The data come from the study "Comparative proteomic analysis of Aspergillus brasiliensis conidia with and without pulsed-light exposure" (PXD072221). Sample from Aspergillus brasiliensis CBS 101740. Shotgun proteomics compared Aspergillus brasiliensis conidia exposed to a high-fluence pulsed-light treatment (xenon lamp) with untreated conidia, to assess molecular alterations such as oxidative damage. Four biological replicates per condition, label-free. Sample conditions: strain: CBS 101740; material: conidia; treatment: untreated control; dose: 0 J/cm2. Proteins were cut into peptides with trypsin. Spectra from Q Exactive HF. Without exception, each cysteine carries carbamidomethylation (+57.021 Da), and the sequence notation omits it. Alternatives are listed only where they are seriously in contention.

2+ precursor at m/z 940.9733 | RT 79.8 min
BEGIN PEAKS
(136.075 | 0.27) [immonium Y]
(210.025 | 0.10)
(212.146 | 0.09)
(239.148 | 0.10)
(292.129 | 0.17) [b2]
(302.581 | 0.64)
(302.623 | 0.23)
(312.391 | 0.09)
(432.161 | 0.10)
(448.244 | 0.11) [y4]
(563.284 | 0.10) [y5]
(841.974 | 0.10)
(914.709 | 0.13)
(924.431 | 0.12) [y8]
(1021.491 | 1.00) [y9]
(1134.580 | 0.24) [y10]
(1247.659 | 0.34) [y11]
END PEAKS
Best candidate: YQENVLIPFVDDSVSR [90%]
Modifications: none; Chemical formula: C84H129N21O28; Calculated mass: 1879.9316 Da; Mass error: +0.2 ppm; Share of listed intensity explained: 60%; Bond coverage: 7 of 15; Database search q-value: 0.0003; From protein: Pre-mRNA-splicing factor RSE1 (ASPBRDRAFT_205603, A0A1L9UNL8); Residues: 1008-1023; Organism: Aspergillus brasiliensis; Order not fixed by the main ion series: Y1-Q2, E3-V5, F9-D11, S13-R16